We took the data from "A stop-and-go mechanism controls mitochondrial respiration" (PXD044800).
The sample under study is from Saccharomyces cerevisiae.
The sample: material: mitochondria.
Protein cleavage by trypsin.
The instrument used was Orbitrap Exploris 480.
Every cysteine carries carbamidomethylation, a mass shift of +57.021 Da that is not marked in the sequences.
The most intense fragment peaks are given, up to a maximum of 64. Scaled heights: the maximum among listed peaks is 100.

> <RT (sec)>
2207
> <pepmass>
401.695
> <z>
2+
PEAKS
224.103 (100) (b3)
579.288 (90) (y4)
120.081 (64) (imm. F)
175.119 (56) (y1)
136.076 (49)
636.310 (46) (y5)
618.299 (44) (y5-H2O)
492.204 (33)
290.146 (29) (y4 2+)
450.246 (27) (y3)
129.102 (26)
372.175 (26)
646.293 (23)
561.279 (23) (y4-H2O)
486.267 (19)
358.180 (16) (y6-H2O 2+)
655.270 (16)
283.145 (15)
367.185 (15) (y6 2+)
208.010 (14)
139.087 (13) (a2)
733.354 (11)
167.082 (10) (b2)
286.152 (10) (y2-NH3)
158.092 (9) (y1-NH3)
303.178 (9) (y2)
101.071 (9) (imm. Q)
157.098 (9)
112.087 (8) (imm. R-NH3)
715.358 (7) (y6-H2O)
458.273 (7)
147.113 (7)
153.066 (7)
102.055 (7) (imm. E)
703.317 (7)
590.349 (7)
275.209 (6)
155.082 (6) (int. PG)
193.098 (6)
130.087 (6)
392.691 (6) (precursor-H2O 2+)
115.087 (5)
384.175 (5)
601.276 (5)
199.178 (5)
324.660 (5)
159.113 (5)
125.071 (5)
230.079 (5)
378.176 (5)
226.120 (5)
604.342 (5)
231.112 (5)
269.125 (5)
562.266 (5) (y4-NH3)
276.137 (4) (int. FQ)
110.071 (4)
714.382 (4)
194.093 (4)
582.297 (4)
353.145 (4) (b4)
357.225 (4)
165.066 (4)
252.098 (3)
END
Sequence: S[Dehydrated]PGEFQR
Chance of being right: 70%
Also possible: SPGE[Dehydrated]FQR [15%]
Localization is not certain.